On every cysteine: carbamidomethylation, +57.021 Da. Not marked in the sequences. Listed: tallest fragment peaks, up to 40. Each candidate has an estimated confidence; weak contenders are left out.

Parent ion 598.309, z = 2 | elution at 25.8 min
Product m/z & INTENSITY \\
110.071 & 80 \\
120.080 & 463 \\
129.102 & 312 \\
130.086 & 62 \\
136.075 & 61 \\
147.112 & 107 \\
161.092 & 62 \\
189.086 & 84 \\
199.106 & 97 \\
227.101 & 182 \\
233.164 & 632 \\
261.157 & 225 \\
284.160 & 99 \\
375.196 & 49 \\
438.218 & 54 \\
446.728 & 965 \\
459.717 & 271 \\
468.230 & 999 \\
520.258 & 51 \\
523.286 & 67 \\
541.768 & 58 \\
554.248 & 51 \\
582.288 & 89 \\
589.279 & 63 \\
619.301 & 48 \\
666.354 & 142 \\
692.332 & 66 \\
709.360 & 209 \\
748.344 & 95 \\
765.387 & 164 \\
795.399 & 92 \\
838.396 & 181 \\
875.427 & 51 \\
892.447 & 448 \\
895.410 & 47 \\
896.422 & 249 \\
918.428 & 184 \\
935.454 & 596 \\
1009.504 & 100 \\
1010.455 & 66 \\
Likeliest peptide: no confident match
Measured neutral mass: 1194.603 Da

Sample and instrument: The sample is from Homo sapiens. Experimental condition: material: colon biopsy tissue; clinical group: severe ulcerative colitis; treatment: none (no infliximab history). The proteins underwent trypsin digestion. Fragmentation: HCD; instrument: Orbitrap Exploris 480.